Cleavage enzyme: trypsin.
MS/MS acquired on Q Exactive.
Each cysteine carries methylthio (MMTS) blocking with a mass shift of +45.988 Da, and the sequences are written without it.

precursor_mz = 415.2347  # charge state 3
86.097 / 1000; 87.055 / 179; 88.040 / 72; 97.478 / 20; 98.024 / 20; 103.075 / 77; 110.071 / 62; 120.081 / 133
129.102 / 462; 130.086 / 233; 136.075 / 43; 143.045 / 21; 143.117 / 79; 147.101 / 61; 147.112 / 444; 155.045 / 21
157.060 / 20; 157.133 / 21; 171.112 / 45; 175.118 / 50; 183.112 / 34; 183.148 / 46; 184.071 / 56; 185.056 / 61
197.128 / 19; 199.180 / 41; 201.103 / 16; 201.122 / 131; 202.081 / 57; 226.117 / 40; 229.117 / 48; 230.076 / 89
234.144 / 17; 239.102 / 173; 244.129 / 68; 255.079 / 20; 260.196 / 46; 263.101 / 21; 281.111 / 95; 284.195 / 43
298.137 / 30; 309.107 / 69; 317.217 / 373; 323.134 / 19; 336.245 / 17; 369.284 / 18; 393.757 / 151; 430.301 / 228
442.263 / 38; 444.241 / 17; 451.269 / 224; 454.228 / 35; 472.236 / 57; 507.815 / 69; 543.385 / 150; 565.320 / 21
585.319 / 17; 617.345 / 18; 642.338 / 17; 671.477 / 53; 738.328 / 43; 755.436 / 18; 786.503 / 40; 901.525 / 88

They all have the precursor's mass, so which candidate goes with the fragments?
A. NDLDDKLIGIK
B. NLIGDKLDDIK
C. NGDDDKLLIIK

NDLDDKLIGIK (A).

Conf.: confident
Annotation: 86.10 = L/I immonium; 87.06 = a1; 88.04 = D immonium; 129.10 = y1-H2O; 130.09 = y1-NH3; 143.12 = int IG-CO; 147.11 = y1; 171.11 = int IG; 201.12 = int DL-CO; 202.08 = a2; 229.12 = int DL; 230.08 = b2; 244.13 = int DK; 260.20 = y2; 284.20 = int LIG; 317.22 = y3; 336.25 = y6(2+); 393.76 = y7(2+); 430.30 = y4; 442.26 = y8-H2O(2+); 451.27 = y8(2+); 472.24 = int LDDK; 507.82 = y9(2+); 543.39 = y5; 565.32 = y10(2+); 671.48 = y6; 786.50 = y7; 901.53 = y8